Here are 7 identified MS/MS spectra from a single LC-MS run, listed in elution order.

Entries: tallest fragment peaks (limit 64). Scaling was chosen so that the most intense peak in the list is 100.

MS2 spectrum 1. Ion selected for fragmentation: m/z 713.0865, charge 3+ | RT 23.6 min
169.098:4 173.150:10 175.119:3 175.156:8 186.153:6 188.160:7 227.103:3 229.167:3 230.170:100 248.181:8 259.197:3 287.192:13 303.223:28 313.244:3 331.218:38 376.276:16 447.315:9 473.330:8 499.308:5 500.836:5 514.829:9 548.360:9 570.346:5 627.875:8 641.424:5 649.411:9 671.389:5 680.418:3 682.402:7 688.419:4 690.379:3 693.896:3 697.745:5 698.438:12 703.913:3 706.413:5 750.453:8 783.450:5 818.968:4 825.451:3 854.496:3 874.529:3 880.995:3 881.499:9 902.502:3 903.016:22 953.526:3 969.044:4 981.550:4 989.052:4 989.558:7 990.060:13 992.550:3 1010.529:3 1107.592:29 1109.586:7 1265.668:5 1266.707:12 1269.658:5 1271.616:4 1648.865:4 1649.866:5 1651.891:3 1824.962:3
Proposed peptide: [TMT6plex]-TPAATK[TMT6plex]PEMTTTAK[TMT6plex] picked at isotope +2, probability 0.99
Cleavages seen: 13 of 13
Protein: Proteoglycan 4 (PRG4, Q92954)
Taxon: Homo sapiens
Stretches of unproven order: none
Peak identities: tag ion at 230.17 | b1 at 331.22 | y8 at 1107.59 | a1 at 303.22 | y13 2+ at 903.02 | y1 at 376.28 | internal-PAATK[TMT6plex] at 698.44 | y6 at 881.50 | y2 at 447.32 | y3 at 548.36 | b6 2+ at 514.83 | y4 at 649.41 | b8 2+ at 627.88 | y5 at 750.45 | precursor-H2O 3+ at 706.41 | y10 2+ at 783.45 | b4 at 570.35 | b3 at 499.31 | b5 at 671.39 | internal-PA at 169.10 | y11 2+ at 818.97 | internal-PE at 227.10 | y7 at 1010.53 | y12 2+ at 854.50

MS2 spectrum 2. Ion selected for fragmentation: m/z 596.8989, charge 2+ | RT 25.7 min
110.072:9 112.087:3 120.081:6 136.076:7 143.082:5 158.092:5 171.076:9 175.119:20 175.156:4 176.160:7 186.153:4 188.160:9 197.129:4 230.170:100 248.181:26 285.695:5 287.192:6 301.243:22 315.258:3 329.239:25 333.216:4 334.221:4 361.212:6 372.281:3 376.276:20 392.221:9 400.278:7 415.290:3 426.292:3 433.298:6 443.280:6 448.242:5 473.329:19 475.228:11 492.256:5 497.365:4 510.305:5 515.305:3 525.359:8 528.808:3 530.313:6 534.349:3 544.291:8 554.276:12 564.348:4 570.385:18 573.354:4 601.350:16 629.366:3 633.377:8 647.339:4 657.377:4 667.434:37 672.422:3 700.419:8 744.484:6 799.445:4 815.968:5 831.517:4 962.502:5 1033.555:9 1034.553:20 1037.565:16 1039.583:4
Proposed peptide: [TMT6plex]-VPVPPPK[TMT6plex] picked at isotope +1, probability 0.99
Cleavages seen: 6 of 6
Protein: Titin (TTN, Q8WZ42)
Taxon: Homo sapiens
Stretches of unproven order: none
Peak identities: tag ion at 230.17 | y4 at 667.43 | b1 at 329.24 | a1 at 301.24 | y1 at 376.28 | y2 at 473.33 | y3 at 570.39 | b3 at 525.36 | y4 2+ at 334.22 | a3 at 497.37 | b2 at 426.29

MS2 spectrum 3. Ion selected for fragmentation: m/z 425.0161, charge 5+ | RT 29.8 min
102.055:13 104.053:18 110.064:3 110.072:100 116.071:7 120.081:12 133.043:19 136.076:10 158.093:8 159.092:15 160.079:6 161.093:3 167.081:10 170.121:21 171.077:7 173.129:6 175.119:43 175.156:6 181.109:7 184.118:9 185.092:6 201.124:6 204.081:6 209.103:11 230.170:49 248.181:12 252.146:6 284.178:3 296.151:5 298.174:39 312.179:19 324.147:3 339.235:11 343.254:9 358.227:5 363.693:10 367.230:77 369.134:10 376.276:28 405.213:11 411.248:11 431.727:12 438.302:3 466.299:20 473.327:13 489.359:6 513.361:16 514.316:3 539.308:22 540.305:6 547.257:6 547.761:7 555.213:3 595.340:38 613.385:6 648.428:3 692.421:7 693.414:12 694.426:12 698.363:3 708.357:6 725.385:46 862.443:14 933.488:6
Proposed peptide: [TMT6plex]-HVEMTSLC[Carbamidomethyl]AHWQVHR picked at isotope +1, probability 0.99
Cleavages seen: 12 of 14
Protein: Collagen alpha-1(XIV) chain (COL14A1, Q05707)
Taxon: Homo sapiens
Stretches of unproven order: T5-L7
Peak identities: immonium H at 110.07 | b1 at 367.23 | tag ion at 230.17 | y5 at 725.39 | y1 at 175.12 | b3 2+ at 298.17 | b3 at 595.34 | y4 at 539.31 | b2 at 466.30 | immonium C(cam) at 133.04 | y2 at 312.18 | immonium M at 104.05 | immonium W at 159.09 | y6 at 862.44 | immonium E at 102.06 | y6 2+ at 431.73 | b5-H2O 2+ at 405.21 | a1 at 339.24 | y3 at 411.25 | internal-AH at 209.10 | b4 2+ at 363.69 | internal-C[Carbamidomethyl]AH at 369.13 | b1 2+ at 184.12 | y1-NH3 at 158.09 | internal-AH-CO at 181.11 | y8 2+ M+1 at 547.76 | y7 at 933.49 | internal-SL-CO at 173.13 | internal-SL at 201.12 | y8 2+ at 547.26 | internal-HW-CO at 296.15 | internal-HW at 324.15 | a2 at 438.30 | internal-C[Carbamidomethyl]AHW at 555.21

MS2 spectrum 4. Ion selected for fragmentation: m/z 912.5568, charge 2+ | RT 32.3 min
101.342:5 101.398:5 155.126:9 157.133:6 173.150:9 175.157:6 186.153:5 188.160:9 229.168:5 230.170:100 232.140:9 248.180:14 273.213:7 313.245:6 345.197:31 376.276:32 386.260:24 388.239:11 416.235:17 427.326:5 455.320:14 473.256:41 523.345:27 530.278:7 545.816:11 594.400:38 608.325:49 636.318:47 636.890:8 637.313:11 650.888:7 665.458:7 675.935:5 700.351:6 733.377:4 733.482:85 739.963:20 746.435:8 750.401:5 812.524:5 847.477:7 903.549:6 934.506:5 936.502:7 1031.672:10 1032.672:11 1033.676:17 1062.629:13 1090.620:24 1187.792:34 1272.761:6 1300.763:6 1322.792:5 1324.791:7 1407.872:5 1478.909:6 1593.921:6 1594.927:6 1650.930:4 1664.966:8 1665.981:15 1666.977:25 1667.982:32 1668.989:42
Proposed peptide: [TMT6plex]-DAGYPK[TMT6plex]PIFK[TMT6plex] picked at isotope +1, probability 0.99
Cleavages seen: 8 of 9
Protein: Proteoglycan 4 (PRG4, Q92954)
Taxon: Homo sapiens
Stretches of unproven order: P7-I8
Peak identities: tag ion at 230.17 | y4 at 733.48 | a4 at 608.33 | b4 at 636.32 | b3 at 473.26 | y6 2+ at 594.40 | y6 at 1187.79 | y1 at 376.28 | b1 at 345.20 | y2 at 523.35 | b6 at 1090.62 | y9 2+ at 739.96 | b2 at 416.24 | internal-PK[TMT6plex] at 455.32 | a6 at 1062.63 | b6 2+ at 545.82 | a2 at 388.24 | internal-PK[TMT6plex]PI at 665.46 | b8 2+ at 650.89 | y9 at 1478.91 | b8 at 1300.76 | precursor-NH3 2+ at 903.55 | y8 at 1407.87 | internal-PK[TMT6plex]PIF at 812.52 | y7 2+ at 675.94 | internal-PK[TMT6plex]-CO at 427.33 | b5 at 733.38

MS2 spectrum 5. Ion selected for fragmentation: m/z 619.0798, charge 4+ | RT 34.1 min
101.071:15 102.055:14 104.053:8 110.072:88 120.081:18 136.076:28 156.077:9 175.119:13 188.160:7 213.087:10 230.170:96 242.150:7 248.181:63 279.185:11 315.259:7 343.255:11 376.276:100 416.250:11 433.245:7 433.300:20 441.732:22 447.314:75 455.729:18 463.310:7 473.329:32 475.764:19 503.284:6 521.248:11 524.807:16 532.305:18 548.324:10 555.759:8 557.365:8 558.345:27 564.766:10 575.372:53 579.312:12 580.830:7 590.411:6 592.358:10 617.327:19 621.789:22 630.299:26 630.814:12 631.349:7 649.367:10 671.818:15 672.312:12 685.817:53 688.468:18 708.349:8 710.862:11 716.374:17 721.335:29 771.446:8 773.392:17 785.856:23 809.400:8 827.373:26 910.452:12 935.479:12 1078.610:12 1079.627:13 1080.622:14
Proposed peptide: [TMT6plex]-WYHGHMSGGQAETLLQAK[TMT6plex] picked at isotope +1, probability 0.99
Cleavages seen: 14 of 17
Protein: Tyrosine-protein phosphatase non-receptor type 6 (PTPN6, P29350)
Taxon: Homo sapiens
Stretches of unproven order: T13-L15
Peak identities: y1 at 376.28 | tag ion at 230.17 | immonium H at 110.07 | y2 at 447.31 | y3 at 575.37 | b10 2+ at 685.82 | b11 2+ at 721.34 | immonium Y at 136.08 | y3-NH3 at 558.35 | b13-H2O 2+ at 827.37 | b12 2+ at 785.86 | b9 2+ at 621.79 | b5 2+ at 455.73 | b3 at 716.37 | b4 at 773.39 | immonium Q at 101.07 | immonium E at 102.06 | b2 at 579.31 | b5 at 910.45 | b6 2+ at 521.25 | b1 at 416.25 | b7 2+ at 564.77 | b7-H2O 2+ at 555.76 | y3-H2O at 557.37 | immonium M at 104.05 | internal-LQ at 242.15

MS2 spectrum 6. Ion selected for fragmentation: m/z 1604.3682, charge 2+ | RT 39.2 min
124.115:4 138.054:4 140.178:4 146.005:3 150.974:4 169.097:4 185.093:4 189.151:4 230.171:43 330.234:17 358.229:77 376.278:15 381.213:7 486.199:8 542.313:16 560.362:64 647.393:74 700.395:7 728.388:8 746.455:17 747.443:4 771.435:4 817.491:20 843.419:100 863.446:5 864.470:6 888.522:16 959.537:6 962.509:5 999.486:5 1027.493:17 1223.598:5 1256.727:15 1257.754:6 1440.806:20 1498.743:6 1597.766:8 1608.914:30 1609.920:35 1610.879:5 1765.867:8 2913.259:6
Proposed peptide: [TMT6plex]-QPSWDPSPVSSTVPAPSPLSAAAVSPSK[TMT6plex] picked at isotope +2, probability 0.99
Cleavages seen: 15 of 27
Protein: Reticulon-4 (RTN4, Q9NQC3)
Taxon: Homo sapiens
Stretches of unproven order: P2-S3, P6-S7, P8-T12, P14-A15, P16-S17, P18-A21, P26-S27
Peak identities: b5 at 843.42 | b1 at 358.23 | y4 at 647.39 | y3 at 560.36 | tag ion at 230.17 | y15 M+1 at 1609.92 | y15 at 1608.91 | y13 at 1440.81 | y6 at 817.49 | a1 at 330.23 | b7 at 1027.49 | y5 at 746.46 | y7 at 888.52 | b3 at 542.31 | y11 at 1256.73 | y1 at 376.28 | b4 at 728.39 | internal-PSWD at 486.20 | b15 at 1765.87 | a4 at 700.40 | internal-PSPV at 381.21 | b12 at 1498.74 | y14-H2O 2+ at 747.44 | internal-PA at 169.10 | internal-PS at 185.09

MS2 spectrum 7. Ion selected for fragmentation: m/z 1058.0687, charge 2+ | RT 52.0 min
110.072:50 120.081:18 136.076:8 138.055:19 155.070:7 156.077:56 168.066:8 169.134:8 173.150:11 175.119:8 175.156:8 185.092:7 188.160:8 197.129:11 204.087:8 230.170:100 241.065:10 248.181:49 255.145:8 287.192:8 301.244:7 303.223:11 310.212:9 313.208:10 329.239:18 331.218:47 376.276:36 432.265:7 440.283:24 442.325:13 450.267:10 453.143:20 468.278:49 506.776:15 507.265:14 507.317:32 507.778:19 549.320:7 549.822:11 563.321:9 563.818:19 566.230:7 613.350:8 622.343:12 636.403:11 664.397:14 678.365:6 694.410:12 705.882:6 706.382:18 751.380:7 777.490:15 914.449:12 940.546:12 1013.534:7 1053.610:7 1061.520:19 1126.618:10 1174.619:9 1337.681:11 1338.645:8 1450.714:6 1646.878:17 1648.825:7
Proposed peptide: [TMT6plex]-THPVLYLFYEDMK[TMT6plex] picked at isotope +1, probability 0.90
Cleavages seen: 11 of 12
Stretches of unproven order: P3-V4
Peak identities: tag ion at 230.17 | immonium H at 110.07 | b2 at 468.28 | b1 at 331.22 | y1 at 376.28 | y2 at 507.32 | a2 at 440.28 | y6 at 1061.52 | immonium F at 120.08 | y11 at 1646.88 | b5 at 777.49 | b4 at 664.40 | y5 at 914.45 | y3 at 622.34 | b6 at 940.55 | internal-PV at 197.13 | a1 at 303.22 | a4 at 636.40 | b2-H2O at 450.27 | internal-PVL at 310.21 | immonium Y at 136.08 | internal-PV-CO at 169.13 | y4 at 751.38

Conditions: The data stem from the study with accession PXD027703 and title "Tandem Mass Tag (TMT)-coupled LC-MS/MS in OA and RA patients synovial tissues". The analysed material came from Homo sapiens. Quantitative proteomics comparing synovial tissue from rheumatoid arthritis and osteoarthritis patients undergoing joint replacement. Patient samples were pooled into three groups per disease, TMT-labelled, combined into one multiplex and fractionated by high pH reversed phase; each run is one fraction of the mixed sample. Synovial tissue lysed in SDT buffer (SDS, Tris, DTT), trypsin digestion, TMT labelling, high pH reversed-phase fractionation into fractions, LC-MS/MS on Q Exactive. Recorded for this sample: run type: fraction series; material: synovial tissue; mixed groups: rheumatoid arthritis pools and osteoarthritis pools; extract: high pH reversed-phase peptide fraction. enzyme=trypsin. Recorded with HCD fragmentation (instrument: Q Exactive).